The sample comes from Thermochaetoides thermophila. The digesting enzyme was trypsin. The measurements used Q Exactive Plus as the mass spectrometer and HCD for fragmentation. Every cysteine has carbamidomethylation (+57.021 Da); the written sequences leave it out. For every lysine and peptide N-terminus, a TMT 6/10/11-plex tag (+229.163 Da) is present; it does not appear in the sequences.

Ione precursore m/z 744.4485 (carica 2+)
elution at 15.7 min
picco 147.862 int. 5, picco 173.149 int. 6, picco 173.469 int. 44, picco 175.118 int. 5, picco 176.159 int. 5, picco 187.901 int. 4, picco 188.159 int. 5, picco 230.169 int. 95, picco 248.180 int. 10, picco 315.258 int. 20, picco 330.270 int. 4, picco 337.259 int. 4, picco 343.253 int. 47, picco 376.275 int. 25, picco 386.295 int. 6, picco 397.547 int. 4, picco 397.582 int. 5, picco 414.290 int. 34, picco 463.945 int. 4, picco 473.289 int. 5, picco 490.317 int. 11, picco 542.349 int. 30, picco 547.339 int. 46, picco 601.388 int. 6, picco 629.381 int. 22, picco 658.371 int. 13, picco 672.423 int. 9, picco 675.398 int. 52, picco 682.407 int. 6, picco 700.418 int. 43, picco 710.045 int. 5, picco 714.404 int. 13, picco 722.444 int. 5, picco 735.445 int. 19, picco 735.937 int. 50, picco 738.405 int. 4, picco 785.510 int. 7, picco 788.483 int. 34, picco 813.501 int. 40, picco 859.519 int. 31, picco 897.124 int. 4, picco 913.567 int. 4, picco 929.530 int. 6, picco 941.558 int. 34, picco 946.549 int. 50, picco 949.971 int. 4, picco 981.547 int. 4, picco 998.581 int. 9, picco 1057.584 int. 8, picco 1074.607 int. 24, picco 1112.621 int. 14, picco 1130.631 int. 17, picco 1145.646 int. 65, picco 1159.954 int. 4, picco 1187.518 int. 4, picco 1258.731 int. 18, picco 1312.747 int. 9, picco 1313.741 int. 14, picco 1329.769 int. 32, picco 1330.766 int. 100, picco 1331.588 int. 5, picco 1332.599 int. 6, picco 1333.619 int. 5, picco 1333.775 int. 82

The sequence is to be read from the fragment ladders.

The neutral mass of the precursor (m/z 744.4485, 2+) is 1486.882 Da.

Series: y; read from: C-terminus; start: water plus a proton (19.018):
y1 376.275: +357.257 = K(+229.16)
y2 490.317: +114.042 = N
y3 547.339: +57.022 = G
y4 675.398: +128.059 = Q
y5 788.483: +113.085 = L/I
y6 859.519: +71.036 = A
y7 946.549: +87.030 = S
y8 1074.607: +128.058 = Q
y9 1145.646: +71.039 = A
End of the y ladder to MH+: 342.24 = L/I with the terminal +229.16

Reading from the N-terminal end, the b series starts at a proton (1.007):
b1 343.253: +342.246 = L/I with the terminal +229.16
b2 414.290: +71.037 = A
b3 542.349: +128.059 = Q
b4 629.381: +87.032 = S
b5 700.418: +71.037 = A
b6 813.501: +113.083 = L/I
b7 941.558: +128.057 = Q
b8 998.581: +57.023 = G
b9 1112.621: +114.040 = N
From the last b ion up to MH+ less water: 357.26 = K(+229.16)

The spectrum matches LAQSAIQGNK, whose calculated mass is 1486.887 Da. The ladders do not distinguish L from I.

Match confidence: 0.99
Interpreted peaks:
376.275,y1
490.317,y2
547.339,y3
675.398,y4
788.483,y5
859.519,y6
946.549,y7
1074.607,y8
1145.646,y9
343.253,b1
414.290,b2
542.349,b3
629.381,b4
700.418,b5
813.501,b6
941.558,b7
998.581,b8
1112.621,b9
473.289,y2-NH3
658.371,y4-NH3
929.530,y7-NH3
1057.584,y8-NH3
682.407,b5-H2O
981.547,b8-NH3
315.258,a1
386.295,a2
601.388,a4
672.423,a5
785.510,a6
913.567,a7
735.445,precursor-H2O++
735.937,precursor-NH3++
230.169,cleaved tag